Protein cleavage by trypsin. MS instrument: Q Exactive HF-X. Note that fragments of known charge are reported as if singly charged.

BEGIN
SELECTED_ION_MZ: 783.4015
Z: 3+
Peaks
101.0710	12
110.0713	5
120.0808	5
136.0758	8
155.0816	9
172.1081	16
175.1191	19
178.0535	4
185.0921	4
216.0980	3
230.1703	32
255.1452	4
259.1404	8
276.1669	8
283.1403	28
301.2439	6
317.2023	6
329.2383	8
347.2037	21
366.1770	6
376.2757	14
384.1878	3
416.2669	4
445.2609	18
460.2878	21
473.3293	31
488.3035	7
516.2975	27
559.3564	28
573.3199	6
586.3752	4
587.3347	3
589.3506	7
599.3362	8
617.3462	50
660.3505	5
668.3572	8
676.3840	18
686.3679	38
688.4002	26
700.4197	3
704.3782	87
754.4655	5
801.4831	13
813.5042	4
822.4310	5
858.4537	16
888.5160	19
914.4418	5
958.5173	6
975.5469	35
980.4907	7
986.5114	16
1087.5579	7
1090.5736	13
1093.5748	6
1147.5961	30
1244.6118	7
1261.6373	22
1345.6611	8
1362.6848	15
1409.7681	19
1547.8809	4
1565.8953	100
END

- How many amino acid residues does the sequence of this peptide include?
  21 residues in total.

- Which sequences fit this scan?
  (tmt)-SQATSPGQTNGDSSLEVLATR
Reliability: 0.99

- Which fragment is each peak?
  101.0710 (imm(Q)), 155.0816 (internal-PG), 175.1191 (y1), 185.0921 (internal-SP), 216.0980 (internal-TN), 230.1703 (whole tag), 259.1404 (y2-NH3), 276.1669 (y2), 283.1403 (internal-PGQ), 317.2023 (b1), 347.2037 (y3), 384.1878 (internal-PGQT), 445.2609 (b2), 460.2878 (y4), 488.3035 (a3), 516.2975 (b3), 559.3564 (y5), 589.3506 (a4), 599.3362 (b4-H2O), 617.3462 (b4), 676.3840 (a5), 686.3679 (b5-H2O), 688.4002 (y6), 704.3782 (b5), 801.4831 (y7), 858.4537 (b7), 888.5160 (y8), 958.5173 (y9-NH3), 975.5469 (y9), 986.5114 (b8), 1087.5579 (b9), 1090.5736 (y10), 1147.5961 (y11), 1244.6118 (y12-NH3), 1261.6373 (y12), 1345.6611 (y13-NH3), 1362.6848 (y13)

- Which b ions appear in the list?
  b1, b2, b3, b4, b5, b7, b8 and b9.

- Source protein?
  PDZ and LIM domain protein 2 (PDLIM2, Q96JY6), residues 83 to 103.

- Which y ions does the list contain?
  y1, y2, y3, y4, y5, y6, y7, y8, y9, y10, y11, y12 and y13.